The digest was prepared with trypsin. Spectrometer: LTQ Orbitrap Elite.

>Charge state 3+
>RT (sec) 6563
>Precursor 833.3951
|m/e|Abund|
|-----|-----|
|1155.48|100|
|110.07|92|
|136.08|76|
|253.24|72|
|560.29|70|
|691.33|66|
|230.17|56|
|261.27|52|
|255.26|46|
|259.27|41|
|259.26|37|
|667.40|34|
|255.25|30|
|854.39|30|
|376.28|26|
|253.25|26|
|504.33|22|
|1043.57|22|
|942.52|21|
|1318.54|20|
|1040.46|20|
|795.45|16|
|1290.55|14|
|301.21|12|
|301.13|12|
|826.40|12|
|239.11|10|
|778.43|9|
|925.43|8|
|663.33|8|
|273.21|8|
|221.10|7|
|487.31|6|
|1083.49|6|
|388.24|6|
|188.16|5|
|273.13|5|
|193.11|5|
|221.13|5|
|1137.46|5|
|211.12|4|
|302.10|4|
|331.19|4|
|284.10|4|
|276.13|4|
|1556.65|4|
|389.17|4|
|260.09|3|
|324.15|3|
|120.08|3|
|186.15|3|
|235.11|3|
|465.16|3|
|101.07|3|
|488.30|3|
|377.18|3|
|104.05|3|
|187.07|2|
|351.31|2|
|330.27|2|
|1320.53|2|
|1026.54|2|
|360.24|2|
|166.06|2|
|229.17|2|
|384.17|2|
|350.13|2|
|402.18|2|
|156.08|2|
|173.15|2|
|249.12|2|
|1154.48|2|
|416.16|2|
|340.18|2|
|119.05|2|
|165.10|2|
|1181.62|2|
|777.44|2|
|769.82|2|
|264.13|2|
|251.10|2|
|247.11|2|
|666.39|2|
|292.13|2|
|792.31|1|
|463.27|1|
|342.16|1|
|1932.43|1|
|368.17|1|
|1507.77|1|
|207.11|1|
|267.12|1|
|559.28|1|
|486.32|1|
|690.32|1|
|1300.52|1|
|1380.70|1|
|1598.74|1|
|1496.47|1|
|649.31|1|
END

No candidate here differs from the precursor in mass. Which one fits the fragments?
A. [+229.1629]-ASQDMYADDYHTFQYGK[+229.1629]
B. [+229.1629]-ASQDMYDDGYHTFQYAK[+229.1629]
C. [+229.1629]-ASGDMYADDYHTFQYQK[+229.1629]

Result: C, [+229.1629]-ASGDMYADDYHTFQYQK[+229.1629]. b and y ion matches: 4 for A, 6 for B and 16 for C.

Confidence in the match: confident
Marked peaks:
376.28 → y(1)
504.33 → y(2)
667.40 → y(3)
795.45 → y(4)
942.52 → y(5)
1043.57 → y(6)
301.21 → b(1)
388.24 → b(2)
560.29 → b(4)
691.33 → b(5)
854.39 → b(6)
925.43 → b(7)
1040.46 → b(8)
1155.48 → b(9)
1318.54 → b(10)
1556.65 → b(12)
486.32 → y(2)-18
487.31 → y(2)-17
777.44 → y(4)-18
778.43 → y(4)-17
1026.54 → y(6)-17
1137.46 → b(9)-18
769.82 → b(12)-18^2
273.21 → a(1)
360.24 → a(2)
663.33 → a(5)
826.40 → a(6)
1290.55 → a(10)
187.07 → internal-AD
207.11 → internal-YA-28
211.12 → internal-HT-28
221.10 → internal-HT-18
221.13 → internal-TF-28
235.11 → internal-YA
239.11 → internal-HT
249.12 → internal-TF
260.09 → internal-SGD
264.13 → internal-QY-28
273.13 → internal-YH-28
276.13 → internal-FQ
292.13 → internal-QY
301.13 → internal-YH
302.10 → internal-ADD
350.13 → internal-YAD
377.18 → internal-TFQ
384.17 → internal-YHT-18
402.18 → internal-YHT
416.16 → internal-DYH
465.16 → internal-YADD
101.07 → imm(Q)
104.05 → imm(M)
110.07 → imm(H)
120.08 → imm(F)
136.08 → imm(Y)
230.17 → intact tag